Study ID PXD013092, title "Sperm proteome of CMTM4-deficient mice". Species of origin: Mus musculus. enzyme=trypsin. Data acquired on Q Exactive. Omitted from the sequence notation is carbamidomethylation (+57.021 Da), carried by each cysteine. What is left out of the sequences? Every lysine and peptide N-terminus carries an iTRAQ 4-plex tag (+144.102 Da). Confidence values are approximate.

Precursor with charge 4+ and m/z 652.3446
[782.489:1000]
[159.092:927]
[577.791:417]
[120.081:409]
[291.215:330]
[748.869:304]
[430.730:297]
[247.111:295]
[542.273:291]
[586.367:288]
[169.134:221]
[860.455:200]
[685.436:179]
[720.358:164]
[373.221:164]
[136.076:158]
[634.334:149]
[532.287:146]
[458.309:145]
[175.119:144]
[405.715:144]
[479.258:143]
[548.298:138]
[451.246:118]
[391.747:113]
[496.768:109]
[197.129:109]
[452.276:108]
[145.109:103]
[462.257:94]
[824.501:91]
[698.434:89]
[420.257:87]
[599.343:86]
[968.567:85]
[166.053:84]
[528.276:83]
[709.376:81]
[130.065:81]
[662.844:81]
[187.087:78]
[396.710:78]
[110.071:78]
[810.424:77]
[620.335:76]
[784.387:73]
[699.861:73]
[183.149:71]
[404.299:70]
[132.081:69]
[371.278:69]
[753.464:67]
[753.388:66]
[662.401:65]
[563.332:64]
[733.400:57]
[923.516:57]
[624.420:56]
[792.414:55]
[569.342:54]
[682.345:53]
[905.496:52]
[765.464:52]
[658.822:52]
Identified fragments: 175.119 -> y1; 458.309 -> y4; 586.367 -> y5; 685.436 -> y6; 782.489 -> y7; 391.747 -> y7^2+; 968.567 -> y8; 709.376 -> b5; 810.424 -> b6; 405.715 -> b6^2+; 923.516 -> b7; 462.257 -> b7^2+; 542.273 -> b8^2+; 577.791 -> b9^2+; 634.334 -> b10^2+; 662.844 -> b11^2+; 720.358 -> b12^2+; 748.869 -> b13^2+; 784.387 -> b14^2+; 569.342 -> y5-17; 765.464 -> y7-17; 792.414 -> b6-18; 396.710 -> b6-18^2+; 905.496 -> b7-18; 169.134 -> PV-28 internal; 197.129 -> PV internal; 110.071 -> imm(H); 159.092 -> imm(W); 145.109 -> whole tag
Best match: QIEGHTICALGDGAAWPVQGLIR
Posterior probability: 0.99
Calculated monoisotopic mass: 2605.3557 Da
Source protein: NADH dehydrogenase [ubiquinone] flavoprotein 1, mitochondrial (Ndufv1, Q91YT0)
Position in protein: 418-440
Species: Mus musculus